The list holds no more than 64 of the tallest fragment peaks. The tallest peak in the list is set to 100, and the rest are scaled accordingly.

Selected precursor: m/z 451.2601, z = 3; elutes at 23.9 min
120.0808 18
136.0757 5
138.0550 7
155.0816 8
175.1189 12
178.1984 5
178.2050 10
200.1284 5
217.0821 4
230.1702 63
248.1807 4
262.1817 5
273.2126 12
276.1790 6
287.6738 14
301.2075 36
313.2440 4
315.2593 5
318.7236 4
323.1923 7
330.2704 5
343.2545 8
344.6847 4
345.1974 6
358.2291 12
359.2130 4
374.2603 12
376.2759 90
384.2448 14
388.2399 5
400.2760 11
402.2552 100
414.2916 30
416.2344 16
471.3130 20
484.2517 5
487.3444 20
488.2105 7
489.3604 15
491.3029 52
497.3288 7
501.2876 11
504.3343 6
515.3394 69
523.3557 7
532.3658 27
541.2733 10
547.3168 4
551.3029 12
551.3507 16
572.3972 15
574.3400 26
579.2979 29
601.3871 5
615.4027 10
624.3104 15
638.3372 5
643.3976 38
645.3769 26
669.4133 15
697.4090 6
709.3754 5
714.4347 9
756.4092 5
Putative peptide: (+229.16)-ATLQAM(+15.99)DK(+229.16) (99%)
Modifications: a TMT 6/10/11-plex tag on the N-terminus, oxidation on M6 and a TMT 6/10/11-plex tag on K8; Precursor mass error: +0.1 ppm; Protein: Kynurenine--oxoglutarate transaminase 1 (Kyat1, Q8BTY1); Protein positions: 406-413; Neutral mass: 1350.758 Da
Annotation: b2 = 402.2552; y1 = 376.2759; b3 = 515.3394; tag ion = 230.1702; y2 = 491.3029; b4 = 643.3976; b1 = 301.2075; y3-CH4SO = 574.3400; y4-CH4SO = 645.3769; a3 = 487.3444; b2-H2O = 384.2448; a1 = 273.2126; a2 = 374.2603; a4 = 615.4027; b5 = 714.4347; b3-H2O = 497.3288; b5-NH3 = 697.4090; y3 = 638.3372; y4 = 709.3754

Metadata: The sample was prepared from Mus musculus. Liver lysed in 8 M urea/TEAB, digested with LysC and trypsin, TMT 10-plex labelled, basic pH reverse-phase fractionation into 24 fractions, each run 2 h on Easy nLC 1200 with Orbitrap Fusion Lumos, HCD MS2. Sample details: run type: fraction series; material: liver; genotype: Hlcs floxed; time: 24 h fasted; tmt mix: eGFP-injected control and iCre-injected Hlcs liver knockout; fraction: 2. Proteins were cut into peptides with trypsin. Acquisition details: instrument Orbitrap Fusion Lumos, fragmentation HCD.